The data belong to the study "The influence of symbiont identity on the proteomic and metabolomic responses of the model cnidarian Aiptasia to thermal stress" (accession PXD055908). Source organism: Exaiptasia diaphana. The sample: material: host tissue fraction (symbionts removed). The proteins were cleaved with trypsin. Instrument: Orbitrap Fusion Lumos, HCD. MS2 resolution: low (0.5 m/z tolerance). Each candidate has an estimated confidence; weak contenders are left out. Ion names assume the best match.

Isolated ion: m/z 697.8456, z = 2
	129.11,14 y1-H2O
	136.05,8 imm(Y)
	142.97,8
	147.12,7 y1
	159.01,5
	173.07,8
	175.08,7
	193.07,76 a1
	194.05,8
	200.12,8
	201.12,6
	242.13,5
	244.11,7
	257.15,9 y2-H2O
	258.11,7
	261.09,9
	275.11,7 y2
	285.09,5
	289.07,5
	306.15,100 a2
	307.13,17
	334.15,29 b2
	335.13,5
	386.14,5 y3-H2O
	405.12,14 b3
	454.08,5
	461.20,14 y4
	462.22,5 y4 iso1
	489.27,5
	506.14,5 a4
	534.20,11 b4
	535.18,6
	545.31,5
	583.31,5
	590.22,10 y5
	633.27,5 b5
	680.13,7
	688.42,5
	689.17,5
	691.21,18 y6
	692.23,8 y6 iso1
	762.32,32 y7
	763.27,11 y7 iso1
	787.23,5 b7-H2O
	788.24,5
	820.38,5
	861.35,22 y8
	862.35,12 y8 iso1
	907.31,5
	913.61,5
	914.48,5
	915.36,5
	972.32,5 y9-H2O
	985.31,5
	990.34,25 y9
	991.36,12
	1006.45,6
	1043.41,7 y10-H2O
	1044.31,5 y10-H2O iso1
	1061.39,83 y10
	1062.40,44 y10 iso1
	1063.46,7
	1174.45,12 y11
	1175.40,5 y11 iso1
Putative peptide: [Carbamidomethyl]-YLAEVATEGEQK (likely)
Precursor neutral mass: 1393.677 Da